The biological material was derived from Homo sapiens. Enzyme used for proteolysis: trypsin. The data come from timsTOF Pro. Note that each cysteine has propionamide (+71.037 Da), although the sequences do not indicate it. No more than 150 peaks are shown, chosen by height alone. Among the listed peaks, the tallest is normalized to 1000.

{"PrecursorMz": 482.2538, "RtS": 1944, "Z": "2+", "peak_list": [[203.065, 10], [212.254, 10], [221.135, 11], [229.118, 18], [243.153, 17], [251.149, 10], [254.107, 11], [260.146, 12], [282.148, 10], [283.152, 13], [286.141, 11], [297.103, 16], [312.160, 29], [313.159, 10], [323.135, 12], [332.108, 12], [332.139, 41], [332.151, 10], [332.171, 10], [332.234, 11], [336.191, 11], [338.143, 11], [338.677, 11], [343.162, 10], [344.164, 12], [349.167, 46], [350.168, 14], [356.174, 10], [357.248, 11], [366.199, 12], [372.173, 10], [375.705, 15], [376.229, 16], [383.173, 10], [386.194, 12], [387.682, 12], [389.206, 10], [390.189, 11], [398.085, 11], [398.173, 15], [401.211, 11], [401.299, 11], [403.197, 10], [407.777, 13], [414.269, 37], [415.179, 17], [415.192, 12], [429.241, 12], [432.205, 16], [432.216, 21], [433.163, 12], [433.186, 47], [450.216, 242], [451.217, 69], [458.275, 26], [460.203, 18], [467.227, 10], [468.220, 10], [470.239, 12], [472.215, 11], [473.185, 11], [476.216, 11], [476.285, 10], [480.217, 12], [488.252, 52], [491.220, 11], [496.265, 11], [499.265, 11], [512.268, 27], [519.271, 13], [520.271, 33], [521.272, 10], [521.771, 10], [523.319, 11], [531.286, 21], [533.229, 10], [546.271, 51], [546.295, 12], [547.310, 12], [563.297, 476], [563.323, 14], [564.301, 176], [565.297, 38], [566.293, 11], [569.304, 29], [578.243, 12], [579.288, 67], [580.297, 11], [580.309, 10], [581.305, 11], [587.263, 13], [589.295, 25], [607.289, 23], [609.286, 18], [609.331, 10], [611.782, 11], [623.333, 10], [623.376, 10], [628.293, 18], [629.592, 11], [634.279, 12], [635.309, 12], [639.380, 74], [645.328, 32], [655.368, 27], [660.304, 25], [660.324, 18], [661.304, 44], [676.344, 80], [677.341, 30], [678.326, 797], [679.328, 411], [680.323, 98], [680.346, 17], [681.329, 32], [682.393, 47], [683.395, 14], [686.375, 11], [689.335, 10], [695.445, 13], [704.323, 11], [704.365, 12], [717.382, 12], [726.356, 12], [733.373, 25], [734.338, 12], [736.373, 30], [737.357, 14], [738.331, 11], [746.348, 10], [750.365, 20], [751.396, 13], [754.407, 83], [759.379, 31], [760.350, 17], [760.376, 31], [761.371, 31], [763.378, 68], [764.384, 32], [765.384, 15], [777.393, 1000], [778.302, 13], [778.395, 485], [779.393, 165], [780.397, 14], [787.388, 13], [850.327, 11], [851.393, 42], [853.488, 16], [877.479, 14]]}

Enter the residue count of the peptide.
8 residues in total.

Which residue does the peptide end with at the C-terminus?
Arginine [R].

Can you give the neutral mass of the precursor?
962.493 Da; that is (m/z − 1.00728) times 2.

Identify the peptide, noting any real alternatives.
  SVVDLTCR, 99%

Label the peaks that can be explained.
229.118 is int DL, 282.148 is y4++, 332.139 is y2-NH3+, 349.167 is y2+, 350.168 is y2+ 13C, 389.206 is y6++, 432.205 is y3-H2O+, 433.186 is y3-NH3+, 450.216 is y3+, 451.217 is y3+ 13C, 546.271 is y4-NH3+, 563.297 is y4+, 564.301 is y4+ 13C, 660.324 is y5-H2O+, 661.304 is y5-NH3+, 678.326 is y5+, 679.328 is y5+ 13C, 759.379 is y6-H2O+, 760.376 is y6-NH3+, 777.393 is y6+, 778.395 is y6+ 13C, 779.393 is y6+ 13C2, 780.397 is y6+ 13C3

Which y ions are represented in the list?
y2, y3, y4, y5 and y6.

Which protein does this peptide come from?
Glyceraldehyde-3-phosphate dehydrogenase (GAPDH, P04406), residues 241 to 248 (shared; other genes: 1).

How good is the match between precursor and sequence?
Error in ppm: +7.8 (calculated m/z 482.2500).